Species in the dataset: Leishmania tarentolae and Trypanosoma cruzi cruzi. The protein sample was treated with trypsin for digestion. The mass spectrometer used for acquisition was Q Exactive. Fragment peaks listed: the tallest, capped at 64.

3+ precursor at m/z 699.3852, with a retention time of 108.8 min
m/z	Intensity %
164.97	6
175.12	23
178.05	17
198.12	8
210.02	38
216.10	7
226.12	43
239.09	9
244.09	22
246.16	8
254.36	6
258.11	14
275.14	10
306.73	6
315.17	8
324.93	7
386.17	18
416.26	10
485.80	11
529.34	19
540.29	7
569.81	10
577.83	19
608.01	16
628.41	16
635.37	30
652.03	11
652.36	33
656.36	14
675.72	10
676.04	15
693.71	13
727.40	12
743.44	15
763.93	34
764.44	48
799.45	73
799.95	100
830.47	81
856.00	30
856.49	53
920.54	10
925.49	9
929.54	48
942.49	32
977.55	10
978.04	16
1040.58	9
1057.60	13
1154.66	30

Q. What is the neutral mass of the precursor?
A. Using (m/z − 1.00728) × 3, the mass is 2095.134 Da.

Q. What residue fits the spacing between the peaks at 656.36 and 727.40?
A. A gap of 71.04 fits alanine (A), residue mass 71.04.

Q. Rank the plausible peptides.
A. AKDLEVASQPQVSDVLAVAR
Confidence: 99%

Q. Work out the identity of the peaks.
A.
y1: 175.12
y2: 246.16
b3: 315.17
y4: 416.26
y5: 529.34
y11 2+: 577.83
y6: 628.41
b6: 656.36
p-NH3 3+: 693.71
b7: 727.40
y7: 743.44
y8: 830.47
y9: 929.54
b9: 942.49
y10-NH3: 1040.58
y10: 1057.60
y11: 1154.66

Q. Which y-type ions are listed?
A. y1, y2, y4, y5, y6, y7, y8, y9, y10 and y11.